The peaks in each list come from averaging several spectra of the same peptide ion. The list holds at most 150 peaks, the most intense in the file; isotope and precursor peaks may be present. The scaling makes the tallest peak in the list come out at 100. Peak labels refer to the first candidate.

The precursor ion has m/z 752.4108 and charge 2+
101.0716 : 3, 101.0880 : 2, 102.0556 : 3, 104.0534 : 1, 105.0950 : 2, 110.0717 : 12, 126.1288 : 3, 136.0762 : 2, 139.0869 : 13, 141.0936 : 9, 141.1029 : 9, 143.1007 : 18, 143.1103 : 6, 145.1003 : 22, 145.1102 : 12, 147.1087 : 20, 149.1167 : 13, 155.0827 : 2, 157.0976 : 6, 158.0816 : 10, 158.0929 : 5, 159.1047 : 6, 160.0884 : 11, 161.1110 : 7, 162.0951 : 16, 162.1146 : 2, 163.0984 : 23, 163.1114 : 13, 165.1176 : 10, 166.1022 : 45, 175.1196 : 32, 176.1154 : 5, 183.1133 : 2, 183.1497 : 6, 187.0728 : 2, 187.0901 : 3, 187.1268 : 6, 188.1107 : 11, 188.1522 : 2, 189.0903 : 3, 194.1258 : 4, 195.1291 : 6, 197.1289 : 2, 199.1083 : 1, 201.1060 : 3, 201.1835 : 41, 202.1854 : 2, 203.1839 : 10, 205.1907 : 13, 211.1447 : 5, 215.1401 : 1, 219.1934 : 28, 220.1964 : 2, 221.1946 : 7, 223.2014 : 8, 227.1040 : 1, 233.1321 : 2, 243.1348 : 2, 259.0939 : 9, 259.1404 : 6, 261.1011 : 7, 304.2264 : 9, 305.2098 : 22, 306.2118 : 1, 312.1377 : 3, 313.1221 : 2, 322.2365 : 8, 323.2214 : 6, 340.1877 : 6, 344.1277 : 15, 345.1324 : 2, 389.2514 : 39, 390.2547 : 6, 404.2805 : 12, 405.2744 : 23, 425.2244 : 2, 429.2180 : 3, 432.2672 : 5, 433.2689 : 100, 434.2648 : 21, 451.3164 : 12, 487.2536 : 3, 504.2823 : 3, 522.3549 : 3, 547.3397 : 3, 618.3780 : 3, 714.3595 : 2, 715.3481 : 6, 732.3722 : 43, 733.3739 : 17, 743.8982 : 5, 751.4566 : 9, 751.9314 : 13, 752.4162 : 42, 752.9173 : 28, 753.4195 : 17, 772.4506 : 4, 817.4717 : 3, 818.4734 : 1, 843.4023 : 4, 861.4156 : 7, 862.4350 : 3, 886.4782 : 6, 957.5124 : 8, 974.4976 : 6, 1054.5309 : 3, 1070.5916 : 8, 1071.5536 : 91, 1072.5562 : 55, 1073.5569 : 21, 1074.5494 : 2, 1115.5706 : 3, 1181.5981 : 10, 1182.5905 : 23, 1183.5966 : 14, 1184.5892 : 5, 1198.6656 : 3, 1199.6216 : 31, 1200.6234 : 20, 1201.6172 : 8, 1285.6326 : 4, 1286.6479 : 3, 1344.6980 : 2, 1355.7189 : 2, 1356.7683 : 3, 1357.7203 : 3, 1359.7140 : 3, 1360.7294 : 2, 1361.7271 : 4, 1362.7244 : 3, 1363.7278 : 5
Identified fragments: 433.2689 b1, 1071.5536 y9, 1072.5562 y9 M+1, 732.3722 y6, 752.4162 precursor++, 389.2514 y3, 175.1196 y1, 752.9173 precursor++ M+1, 405.2744 a1, 305.2098 whole tag, 434.2648 b1 M+1, 1073.5569 y9 M+2, 733.3739 y6 M+1, 753.4195 precursor++ M+2, 344.1277 int. PMD, 861.4156 y7, 974.4976 y8, 715.3481 y6-NH3, 340.1877 int. PLE, 390.2547 y3 M+1, 259.1404 y2-NH3, 743.8982 precursor-NH3++, 158.0929 y1-NH3, 772.4506 b4, 843.4023 y7-H2O, 101.0716 immonium Q, 1054.5309 y9-NH3, 504.2823 y4, 1115.5706 b7, 487.2536 y4-NH3, 102.0556 immonium E, 345.1324 int. PMD M+1, 1074.5494 y9 M+3, 714.3595 y6-H2O, 306.2118 whole tag M+1, 104.0534 immonium M
Ranked matches:
  (itraq8)-QPLEPMDITR (confidence 0.99)
PTMs: an iTRAQ 8-plex tag on the N-terminus
Explained intensity: 46%
From protein: Aldehyde reductase YahK (yahK, P75691)
Taxon: Escherichia coli
Residues whose order the peaks leave open: P5-M6, I8-T9

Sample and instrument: Sample from Escherichia coli. Method used for fragmentation: HCD.